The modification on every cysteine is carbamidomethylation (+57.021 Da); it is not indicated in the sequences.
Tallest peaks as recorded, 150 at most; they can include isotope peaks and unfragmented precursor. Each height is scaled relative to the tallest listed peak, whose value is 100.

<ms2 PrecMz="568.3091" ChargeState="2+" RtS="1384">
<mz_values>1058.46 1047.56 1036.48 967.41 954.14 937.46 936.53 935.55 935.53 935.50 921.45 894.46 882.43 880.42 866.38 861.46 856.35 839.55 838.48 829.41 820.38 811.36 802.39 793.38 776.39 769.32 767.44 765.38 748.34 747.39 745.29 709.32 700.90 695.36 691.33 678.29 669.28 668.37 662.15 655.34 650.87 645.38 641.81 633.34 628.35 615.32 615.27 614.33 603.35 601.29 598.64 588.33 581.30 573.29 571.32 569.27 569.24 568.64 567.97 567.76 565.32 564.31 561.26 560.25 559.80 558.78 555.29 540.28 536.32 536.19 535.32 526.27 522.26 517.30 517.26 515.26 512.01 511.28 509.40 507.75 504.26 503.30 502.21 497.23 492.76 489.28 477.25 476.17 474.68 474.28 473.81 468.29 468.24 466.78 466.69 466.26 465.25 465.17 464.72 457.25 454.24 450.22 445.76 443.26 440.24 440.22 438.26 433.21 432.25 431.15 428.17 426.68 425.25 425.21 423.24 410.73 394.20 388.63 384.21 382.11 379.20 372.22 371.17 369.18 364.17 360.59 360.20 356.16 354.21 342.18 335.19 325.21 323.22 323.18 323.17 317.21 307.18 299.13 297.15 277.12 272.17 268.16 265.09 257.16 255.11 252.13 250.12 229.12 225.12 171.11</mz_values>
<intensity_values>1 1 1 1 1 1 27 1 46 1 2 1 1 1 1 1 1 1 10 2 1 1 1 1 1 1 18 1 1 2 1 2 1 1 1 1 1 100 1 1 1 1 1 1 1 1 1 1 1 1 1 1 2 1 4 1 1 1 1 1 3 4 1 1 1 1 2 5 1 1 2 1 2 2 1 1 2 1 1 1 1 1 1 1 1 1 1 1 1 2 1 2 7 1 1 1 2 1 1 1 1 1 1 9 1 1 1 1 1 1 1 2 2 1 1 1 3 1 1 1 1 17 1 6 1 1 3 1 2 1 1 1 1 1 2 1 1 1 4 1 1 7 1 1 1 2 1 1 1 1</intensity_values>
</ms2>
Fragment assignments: 372.22 y(3), 443.26 y(4), 571.32 y(5), 668.37 y(6), 767.44 y(7), 838.48 y(8), 935.53 y(9), 369.18 b(4), 468.24 b(5), 861.46 b(9), 257.16 y(2)-H2O, 425.25 y(4)-H2O, 559.80 p-NH3++, 171.11 int(AV), 268.16 int(PAV), 297.15 int(PQA), 425.21 int(QAPQ), 522.26 int(PQAPQ), 564.31 int(PAVPQA), 565.32 int(PAVPQA) iso1, 936.53 y(9) iso1
Proposed peptides:
1. AEPAVPQAPQK [0.99]
Calculated monoisotopic mass: 1134.6033 Da
Intensity explained: 64%
Backbone bonds with an ion: 8 of 10
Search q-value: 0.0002
Observed mass: 1134.604 Da
Order not shown by the fragments: A1-E2, Q10-K11

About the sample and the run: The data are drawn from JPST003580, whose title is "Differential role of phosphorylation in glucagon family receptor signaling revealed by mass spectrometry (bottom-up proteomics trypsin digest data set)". This one is from Homo sapiens. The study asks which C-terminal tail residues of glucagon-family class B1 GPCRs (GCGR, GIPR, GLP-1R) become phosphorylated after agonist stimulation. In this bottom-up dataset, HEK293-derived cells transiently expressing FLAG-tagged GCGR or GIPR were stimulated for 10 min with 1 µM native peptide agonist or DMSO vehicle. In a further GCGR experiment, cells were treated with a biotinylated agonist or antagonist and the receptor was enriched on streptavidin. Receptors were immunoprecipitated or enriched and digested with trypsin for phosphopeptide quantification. Sample conditions: strain: FreeStyle 293-F; material: cells; treatment: glucagon (1-29); dose: 1 µM; time: 10 min. The digestion used trypsin.